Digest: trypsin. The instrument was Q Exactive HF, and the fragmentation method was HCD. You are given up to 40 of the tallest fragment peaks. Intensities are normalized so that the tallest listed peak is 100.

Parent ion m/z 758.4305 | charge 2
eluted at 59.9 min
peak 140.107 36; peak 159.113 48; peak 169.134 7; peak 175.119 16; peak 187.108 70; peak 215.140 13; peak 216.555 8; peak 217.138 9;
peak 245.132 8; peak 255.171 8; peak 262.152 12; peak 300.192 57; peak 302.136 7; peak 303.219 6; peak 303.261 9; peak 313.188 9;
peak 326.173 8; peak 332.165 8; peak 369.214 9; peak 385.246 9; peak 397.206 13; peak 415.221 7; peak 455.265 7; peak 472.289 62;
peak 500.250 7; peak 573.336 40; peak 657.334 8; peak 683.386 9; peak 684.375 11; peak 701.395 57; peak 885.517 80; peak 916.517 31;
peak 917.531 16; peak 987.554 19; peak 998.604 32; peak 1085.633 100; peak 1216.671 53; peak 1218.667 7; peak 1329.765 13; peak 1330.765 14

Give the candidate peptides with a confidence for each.
SVLMSLK[Propionyl]QTPLSR
Match probability: 90%

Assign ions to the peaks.
175.119 = y1+ +R; 262.152 = y2+ +S; 472.289 = y4+ +PL; 573.336 = y5+ +T; 701.395 = y6+ +Q; 885.517 = y7+ +K[Propionyl]; 998.604 = y8+ +L; 1085.633 = y9+ +S; 1216.671 = y10+ +M; 1329.765 = y11+ +L; 187.108 = b2+ +SV; 300.192 = b3+ +L; 455.265 = y4-NH3+; 683.386 = y6-H2O+; 684.375 = y6-NH3+; 500.250 = b5-H2O+; 159.113 = a2+; 217.138 = int LM-CO; 245.132 = int LM; 313.188 = int K[Propionyl]Q; 332.165 = int LMS; 385.246 = int SLK[Propionyl]; 1330.765 = y11+ 13C

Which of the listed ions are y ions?
y1, y2, y4, y5, y6, y7, y8, y9, y10 and y11.

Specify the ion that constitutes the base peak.
m/z 1085.633 corresponds to y9+, i.e. the last 9 residues (SLKQTPLSR), charge 1+.

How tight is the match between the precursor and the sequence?
The theoretical value, m/z 758.4318, yields a relative error of -1.7 ppm.